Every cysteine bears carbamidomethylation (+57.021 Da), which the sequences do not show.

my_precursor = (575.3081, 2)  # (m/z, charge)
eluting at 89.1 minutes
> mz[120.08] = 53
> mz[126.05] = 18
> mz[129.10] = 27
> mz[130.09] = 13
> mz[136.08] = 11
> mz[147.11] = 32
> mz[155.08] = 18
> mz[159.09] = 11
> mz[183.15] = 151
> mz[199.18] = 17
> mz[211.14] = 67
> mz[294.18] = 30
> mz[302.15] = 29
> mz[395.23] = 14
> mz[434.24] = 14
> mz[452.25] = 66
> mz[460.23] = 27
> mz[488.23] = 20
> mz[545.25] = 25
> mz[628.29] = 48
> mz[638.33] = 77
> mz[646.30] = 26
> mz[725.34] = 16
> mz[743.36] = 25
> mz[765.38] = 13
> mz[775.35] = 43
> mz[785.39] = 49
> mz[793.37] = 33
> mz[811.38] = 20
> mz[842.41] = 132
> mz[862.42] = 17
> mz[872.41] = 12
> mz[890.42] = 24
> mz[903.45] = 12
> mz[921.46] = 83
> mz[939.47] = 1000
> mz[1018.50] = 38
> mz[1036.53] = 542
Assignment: LPPGFWGTFK
Probability: 99%
Modified residues: none | Monoisotopic mass: 1148.6019 Da | Share of listed intensity explained: 87% | Protein match: Cytochrome b-c1 complex subunit 7 (g.12537, A0A1B6EWG2) | Residues: 9-18 | Order taken from the database: none
Marked peaks:
y1	147.11
y2	294.18
y3	395.23
y4	452.25
y5	638.33
y6	785.39
y7	842.41
y8	939.47
y9	1036.53
b2	211.14
y1-H2O	129.10
y1-NH3	130.09
y4-H2O	434.24
y8-H2O	921.46
a2	183.15
int(PG)	155.08
int(PGF)	302.15
int(PGFW)	488.23
int(PGFWG)	545.25
int(PGFWGT)	646.30
immonium F	120.08
immonium W	159.09

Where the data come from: Experimental condition: organism: Cuerna striata; material: spermatostyles (pooled from several males); extract: SDS-PAGE gel slice, in-gel tryptic digest; fraction: gel slice 4. Digestion: trypsin. Spectrometer: Orbitrap Fusion Lumos.